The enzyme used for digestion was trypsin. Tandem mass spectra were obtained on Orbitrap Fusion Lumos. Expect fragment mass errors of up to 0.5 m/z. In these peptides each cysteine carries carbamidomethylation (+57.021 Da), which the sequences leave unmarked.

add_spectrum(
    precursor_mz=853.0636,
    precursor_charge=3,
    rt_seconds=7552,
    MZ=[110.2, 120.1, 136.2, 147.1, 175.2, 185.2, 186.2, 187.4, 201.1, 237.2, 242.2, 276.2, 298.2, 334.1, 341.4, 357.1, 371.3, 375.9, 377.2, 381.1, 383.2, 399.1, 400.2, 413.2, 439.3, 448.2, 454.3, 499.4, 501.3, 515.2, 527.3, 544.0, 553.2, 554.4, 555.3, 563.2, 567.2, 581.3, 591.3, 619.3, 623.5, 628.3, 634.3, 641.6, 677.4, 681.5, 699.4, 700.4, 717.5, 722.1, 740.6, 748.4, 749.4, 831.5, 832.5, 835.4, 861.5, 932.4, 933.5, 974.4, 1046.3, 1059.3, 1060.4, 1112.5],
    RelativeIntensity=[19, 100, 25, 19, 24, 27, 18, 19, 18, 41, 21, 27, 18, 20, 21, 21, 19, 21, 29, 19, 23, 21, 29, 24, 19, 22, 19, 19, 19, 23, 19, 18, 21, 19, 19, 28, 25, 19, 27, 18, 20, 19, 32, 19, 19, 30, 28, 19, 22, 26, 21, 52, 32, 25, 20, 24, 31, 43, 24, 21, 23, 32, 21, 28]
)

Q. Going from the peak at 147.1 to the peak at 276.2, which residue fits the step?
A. The residue matching the gap of 129.1 is glutamate (E), residue mass 129.0.

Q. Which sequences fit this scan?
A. VHYDTTLNGGFATTM[Oxidation]ALNADATEK
Chance of being right: 99%

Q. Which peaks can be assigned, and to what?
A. 120.1 is imm(F); 748.4 is y7; 932.4 is y9; 237.2 is b2; 634.3 is y6; 749.4 is y7 isotope; 861.5 is y8; 400.2 is b3; 377.2 is y3; 699.4 is b6-H2O; 563.2 is y5; 276.2 is y2; 136.2 is imm(Y); 933.5 is y9 isotope; 515.2 is b4; 448.2 is y4; 501.3 is b9(2+); 641.6 is y12(2+); 147.1 is y1

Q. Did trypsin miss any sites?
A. No.

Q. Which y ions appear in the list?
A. y1, y2, y3, y4, y5, y6, y7, y8, y9 and y12.

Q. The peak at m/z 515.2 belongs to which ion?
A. Ion: b4. m/z: 515.2. Corresponds to the first 4 residues (VHYD), charge 1+.